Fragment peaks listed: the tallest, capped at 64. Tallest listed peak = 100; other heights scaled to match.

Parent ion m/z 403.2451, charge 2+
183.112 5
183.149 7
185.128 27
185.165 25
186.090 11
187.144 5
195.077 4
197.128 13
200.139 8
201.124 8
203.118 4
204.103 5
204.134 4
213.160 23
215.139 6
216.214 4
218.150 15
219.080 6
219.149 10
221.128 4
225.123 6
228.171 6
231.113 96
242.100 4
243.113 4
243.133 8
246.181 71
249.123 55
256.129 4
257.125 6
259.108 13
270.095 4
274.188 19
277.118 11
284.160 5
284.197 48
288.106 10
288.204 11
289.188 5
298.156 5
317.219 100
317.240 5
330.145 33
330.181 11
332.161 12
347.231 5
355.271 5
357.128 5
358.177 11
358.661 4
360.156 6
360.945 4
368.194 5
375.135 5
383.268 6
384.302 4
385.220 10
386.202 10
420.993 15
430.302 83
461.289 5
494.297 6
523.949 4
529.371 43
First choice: EFVIAVK, 95%
Modified residues: none; Monoisotopic mass: 804.4745 Da; Error: +1.4 ppm; Bonds covered: 4 of 6; Taxon: Chlorobaculum tepidum; Precursor neutral mass: 804.476 Da
Peak annotations: 246.181 is y2; 317.219 is y3; 430.302 is y4; 529.371 is y5; 277.118 is b2; 228.171 is y2-H2O; 259.108 is b2-H2O; 358.177 is b3-H2O; 249.123 is a2; 284.197 is int VIA; 383.268 is int VIAV

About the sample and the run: The material is from Chlorobaculum tepidum TLS. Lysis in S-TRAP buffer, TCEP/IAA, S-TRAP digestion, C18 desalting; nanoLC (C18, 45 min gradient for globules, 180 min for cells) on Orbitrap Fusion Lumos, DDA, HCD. The sample: material: whole cell lysate; time: 40 hours post incubation. Enzyme used for proteolysis: trypsin. Fragmentation was carried out by HCD.